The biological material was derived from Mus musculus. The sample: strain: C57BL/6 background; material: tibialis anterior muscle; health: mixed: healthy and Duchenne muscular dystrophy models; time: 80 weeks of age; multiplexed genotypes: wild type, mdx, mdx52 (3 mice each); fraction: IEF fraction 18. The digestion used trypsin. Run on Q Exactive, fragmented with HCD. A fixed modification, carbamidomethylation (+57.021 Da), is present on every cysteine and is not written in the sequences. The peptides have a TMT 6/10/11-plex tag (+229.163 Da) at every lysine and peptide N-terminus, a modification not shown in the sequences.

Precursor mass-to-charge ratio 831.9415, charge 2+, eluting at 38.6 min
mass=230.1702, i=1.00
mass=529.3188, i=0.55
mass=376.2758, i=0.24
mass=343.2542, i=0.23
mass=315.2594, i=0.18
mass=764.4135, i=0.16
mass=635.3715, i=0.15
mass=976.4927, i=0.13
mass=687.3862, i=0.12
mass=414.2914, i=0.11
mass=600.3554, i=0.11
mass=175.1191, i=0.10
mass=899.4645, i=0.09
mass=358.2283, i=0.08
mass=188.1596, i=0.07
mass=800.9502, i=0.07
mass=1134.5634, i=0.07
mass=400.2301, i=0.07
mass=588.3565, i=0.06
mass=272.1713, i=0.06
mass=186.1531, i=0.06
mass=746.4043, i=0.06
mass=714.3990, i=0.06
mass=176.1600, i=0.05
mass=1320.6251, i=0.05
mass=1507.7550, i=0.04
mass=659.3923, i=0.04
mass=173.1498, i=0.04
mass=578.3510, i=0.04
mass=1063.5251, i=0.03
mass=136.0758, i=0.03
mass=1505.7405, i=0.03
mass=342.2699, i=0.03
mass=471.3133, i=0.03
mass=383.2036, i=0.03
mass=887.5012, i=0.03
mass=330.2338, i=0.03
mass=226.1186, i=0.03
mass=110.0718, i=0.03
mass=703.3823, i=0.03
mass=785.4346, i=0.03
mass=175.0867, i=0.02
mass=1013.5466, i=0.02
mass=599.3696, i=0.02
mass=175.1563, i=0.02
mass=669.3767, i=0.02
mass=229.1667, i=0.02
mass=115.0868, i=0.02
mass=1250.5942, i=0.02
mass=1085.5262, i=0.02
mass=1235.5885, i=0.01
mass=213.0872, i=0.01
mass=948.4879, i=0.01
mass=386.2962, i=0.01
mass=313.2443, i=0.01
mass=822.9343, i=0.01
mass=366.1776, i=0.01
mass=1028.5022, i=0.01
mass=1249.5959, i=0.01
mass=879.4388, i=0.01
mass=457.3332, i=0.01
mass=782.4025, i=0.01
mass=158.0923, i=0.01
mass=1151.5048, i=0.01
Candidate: IADASPDEGW(ox)K 0.90
Mods: oxidation on W10; Molecular formula: C68[13C]8H117N15[15N]2O24; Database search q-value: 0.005; Protein match: Titin (Ttn, A2ASS6); Protein's organism: Mus musculus; Precursor neutral mass: 1661.868 Da
Fragment assignments: 213.0872 -> PD internal; 230.1702 -> tag ion; 315.2594 -> a1; 343.2542 -> b1; 376.2758 -> y1; 386.2962 -> a2; 414.2914 -> b2; 529.3188 -> b3; 578.3510 -> y2; 600.3554 -> b4; 635.3715 -> y3; 659.3923 -> a5; 669.3767 -> b5-H2O; 687.3862 -> b5; 746.4043 -> y4-H2O; 764.4135 -> y4; 822.9343 -> precursor-H2O++; 879.4388 -> y5; 899.4645 -> b7; 976.4927 -> y6; 1028.5022 -> b8; 1063.5251 -> y7; 1085.5262 -> b9; 1134.5634 -> y8; 1249.5959 -> y9; 1320.6251 -> y10